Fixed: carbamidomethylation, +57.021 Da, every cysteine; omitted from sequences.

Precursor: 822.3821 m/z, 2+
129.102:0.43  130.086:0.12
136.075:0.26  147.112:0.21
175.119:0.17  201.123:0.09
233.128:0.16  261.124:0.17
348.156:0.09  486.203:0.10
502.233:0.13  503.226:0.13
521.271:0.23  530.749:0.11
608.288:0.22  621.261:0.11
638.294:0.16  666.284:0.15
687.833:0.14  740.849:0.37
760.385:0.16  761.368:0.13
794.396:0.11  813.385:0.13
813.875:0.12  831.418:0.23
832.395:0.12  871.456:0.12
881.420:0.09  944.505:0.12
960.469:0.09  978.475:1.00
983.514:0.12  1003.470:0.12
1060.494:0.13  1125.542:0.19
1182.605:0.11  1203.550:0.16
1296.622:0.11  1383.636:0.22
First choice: YPSGNFPSSVGSTTDK 0.99
Mods: none; Intensity explained: 64%; Bonds covered: 9 of 15; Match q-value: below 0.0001; Protein: LanC-like protein 2 (100121604, A0A7M7QI49); Position in protein: 308-323; Protein's organism: Nasonia vitripennis; Neutral mass: 1642.750 Da
Fragment assignments: y1-H2O (129.10) | y1-NH3 (130.09) | imm. Y (136.08) | y1 (147.11) | a2 (233.13) | b2 (261.12) | b3 (348.16) | PSGNF internal (503.23) | y6 (608.29) | a6 (638.29) | b6 (666.28) | y15 2+ (740.85) | y8 (794.40) | prec-H2O 2+ (813.39) | prec-NH3 2+ (813.88) | y9 (881.42) | y10-H2O (960.47) | y10 (978.48) | y11 (1125.54) | y13 (1296.62) | y14 (1383.64)

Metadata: Origin (species): Nasonia vitripennis. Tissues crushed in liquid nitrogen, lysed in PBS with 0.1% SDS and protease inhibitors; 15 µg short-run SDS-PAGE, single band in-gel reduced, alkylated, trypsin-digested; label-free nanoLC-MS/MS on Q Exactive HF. The peptides result from digestion with trypsin. Instrument | Q Exactive HF.